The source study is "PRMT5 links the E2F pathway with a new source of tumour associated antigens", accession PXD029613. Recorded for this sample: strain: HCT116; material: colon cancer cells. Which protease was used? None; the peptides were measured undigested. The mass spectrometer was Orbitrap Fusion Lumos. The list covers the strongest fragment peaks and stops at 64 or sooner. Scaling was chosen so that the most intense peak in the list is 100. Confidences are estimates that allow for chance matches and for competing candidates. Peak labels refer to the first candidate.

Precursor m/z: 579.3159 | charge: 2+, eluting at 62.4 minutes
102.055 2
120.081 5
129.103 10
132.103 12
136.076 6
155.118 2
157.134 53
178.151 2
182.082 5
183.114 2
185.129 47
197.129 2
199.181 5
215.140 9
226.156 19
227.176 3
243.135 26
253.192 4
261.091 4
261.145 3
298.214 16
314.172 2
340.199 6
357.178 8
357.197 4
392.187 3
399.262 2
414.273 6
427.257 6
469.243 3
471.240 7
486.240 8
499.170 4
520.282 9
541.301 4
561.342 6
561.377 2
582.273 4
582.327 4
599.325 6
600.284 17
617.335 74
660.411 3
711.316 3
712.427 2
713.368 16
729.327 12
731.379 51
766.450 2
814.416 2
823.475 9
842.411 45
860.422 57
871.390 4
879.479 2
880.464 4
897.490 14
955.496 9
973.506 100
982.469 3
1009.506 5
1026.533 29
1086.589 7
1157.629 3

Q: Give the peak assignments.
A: 132.103: y1, 261.145: y2, 392.187: y3, 520.282: y4, 617.335: y5, 731.379: y6, 860.422: y7, 973.506: y8, 1086.589: y9, 185.129: b2, 298.214: b3, 427.257: b4, 541.301: b5, 766.450: b7, 897.490: b8, 1026.533: b9, 243.135: y2-H2O, 599.325: y5-H2O, 713.368: y6-H2O, 842.411: y7-H2O, 955.496: y8-H2O, 879.479: b8-H2O, 880.464: b8-NH3, 1009.506: b9-NH3, 157.134: a2, 399.262: a4, 1157.629: p, 199.181: internal LL-CO, 226.156: internal PK, 227.176: internal LL, 261.091: internal ME, 340.199: internal NPK, 357.178: internal LEN, 357.197: internal PKM, 469.243: internal ENPK, 471.240: internal NPKM, 486.240: internal PKME, 102.055: imm E

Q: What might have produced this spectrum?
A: ALLENPKMEL
Est. probability: 0.99

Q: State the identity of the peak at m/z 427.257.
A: That peak, m/z 427.257, is b4: the first 4 residues (ALLE), charge 1+.

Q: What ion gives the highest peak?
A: The peak at m/z 973.506 is y8: the last 8 residues (LENPKMEL), charge 1+.

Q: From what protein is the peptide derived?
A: Serine/threonine-protein kinase PDIK1L (PDIK1L, Q8N165), residues 282 to 291; the same sequence is also encoded elsewhere (other genes: 1).

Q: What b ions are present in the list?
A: b2, b3, b4, b5, b7, b8 and b9.